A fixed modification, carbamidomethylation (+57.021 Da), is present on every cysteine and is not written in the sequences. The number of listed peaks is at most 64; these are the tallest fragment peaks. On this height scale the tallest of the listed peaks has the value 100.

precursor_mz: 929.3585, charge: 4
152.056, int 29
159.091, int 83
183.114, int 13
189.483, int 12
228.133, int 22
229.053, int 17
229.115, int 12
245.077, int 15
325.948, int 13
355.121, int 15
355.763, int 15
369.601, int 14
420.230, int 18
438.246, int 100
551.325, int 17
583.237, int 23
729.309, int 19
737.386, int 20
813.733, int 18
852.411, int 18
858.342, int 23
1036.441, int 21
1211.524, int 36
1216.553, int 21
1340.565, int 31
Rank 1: GAVENEEDLPELS[Phospho]DS[Phospho]GDEAAWEDEDDADLPHGK (90%)
Modified residues: phosphorylation on S13 and phosphorylation on S15
Elemental formula: C147H218N38O71P2
Calculated monoisotopic mass: 3713.4091 Da
Matched intensity: 65%
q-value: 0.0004
Neutral mass: 3713.405 Da
Fragment annotation: {"438.246": "y(4)", "159.091": "immonium W", "1211.524": "y(11)", "1340.565": "y(12)", "583.237": "b(6)-NH3", "228.133": "b(3)", "1036.441": "b(10)-H2O", "737.386": "y(7)", "729.309": "b(7)", "852.411": "y(8)", "551.325": "y(5)", "245.077": "int ED"}

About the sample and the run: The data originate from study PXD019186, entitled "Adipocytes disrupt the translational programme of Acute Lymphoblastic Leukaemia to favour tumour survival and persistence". Source species: Homo sapiens. Experimental condition: strain: Nalm-6; material: leukaemia cells isolated from co-culture; health: acute lymphoblastic leukaemia; medium: RPMI 1640 with 10% FBS; extract: phosphopeptides (TiO2 enrichment). Protease for the digest: trypsin. The data come from Q Exactive.